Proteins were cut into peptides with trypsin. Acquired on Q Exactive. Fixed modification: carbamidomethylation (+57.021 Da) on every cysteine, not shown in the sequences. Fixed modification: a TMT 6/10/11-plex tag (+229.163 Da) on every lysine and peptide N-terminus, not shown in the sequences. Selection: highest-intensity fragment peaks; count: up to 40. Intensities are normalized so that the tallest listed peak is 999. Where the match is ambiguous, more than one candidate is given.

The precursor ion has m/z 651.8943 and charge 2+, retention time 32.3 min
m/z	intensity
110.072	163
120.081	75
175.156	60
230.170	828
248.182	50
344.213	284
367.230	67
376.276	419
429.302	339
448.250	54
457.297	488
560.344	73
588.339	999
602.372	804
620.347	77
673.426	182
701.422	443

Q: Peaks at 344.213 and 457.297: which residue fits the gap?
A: Gap 113.084: leucine or isoleucine (L/I), residue mass 113.084.

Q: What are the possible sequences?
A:
1) GGIMIPEK | 99%

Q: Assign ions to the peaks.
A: 376.276 [y1], 602.372 [y3], 344.213 [b2], 457.297 [b3], 588.339 [b4], 701.422 [b5], 429.302 [a3], 560.344 [a4], 673.426 [a5], 230.170 [whole tag]

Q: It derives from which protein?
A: 10 kDa heat shock protein, mitochondrial (hspe1, Q6IQI7), residues 27 to 34.

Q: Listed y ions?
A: y1 and y3.

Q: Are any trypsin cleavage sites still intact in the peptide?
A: No.

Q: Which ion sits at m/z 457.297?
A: The signal at m/z 457.297 is annotated b3: the first 3 residues (GGI), charge 1+.